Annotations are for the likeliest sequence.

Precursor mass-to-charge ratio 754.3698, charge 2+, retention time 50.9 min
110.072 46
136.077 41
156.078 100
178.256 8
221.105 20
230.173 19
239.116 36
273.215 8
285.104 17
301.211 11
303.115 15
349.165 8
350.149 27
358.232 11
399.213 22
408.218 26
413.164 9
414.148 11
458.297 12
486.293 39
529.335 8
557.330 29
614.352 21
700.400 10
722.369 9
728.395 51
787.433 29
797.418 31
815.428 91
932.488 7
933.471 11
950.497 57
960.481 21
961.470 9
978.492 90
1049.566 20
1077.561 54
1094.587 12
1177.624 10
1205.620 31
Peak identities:
y1 +H	156.078
y2 +M[Oxidation]	303.115
b1 +[TMT6plex]-A	301.211
b2 +G	358.232
b3 +Q	486.293
b4 +A	557.330
b5 +G	614.352
b6 +N	728.395
b7 +S	815.428
b8 +Y	978.492
b9 +V	1077.561
b10 +Q	1205.620
y2-64	239.116
y2-18	285.104
y3-18	413.164
y3-17	414.148
b7-18	797.418
b8-18	960.481
b8-17	961.470
a1	273.215
a3	458.297
a4	529.335
a6	700.400
a7	787.433
a8	950.497
a9	1049.566
a10	1177.624
precursor-64(2+)	722.369
immonium H	110.072
immonium Y	136.077
cleaved tag	230.173
Peptide: [TMT6plex]-AGQAGNSYVQM[Oxidation]H
Assignment confidence: near certain
Alternatives: none found
Theoretical neutral mass: 1506.7088 Da
Error: +10.8 ppm
Intensity explained: 87%
Backbone bonds with an ion: 11 of 11
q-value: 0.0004
From protein: AAA ATPase central domain protein (Dhaf_3309, B8G2H7)
Observed mass: 1506.725 Da
Order not shown by the fragments: none

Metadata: Material from Desulfitobacterium hafniense DCB-2 was analysed. Recorded for this sample: strain: DCB-2; material: cells; extract: OFF-Gel peptide fraction; fraction: 10. Peptides were produced with trypsin as the protease. Spectra were recorded on Orbitrap Fusion Lumos using HCD fragmentation.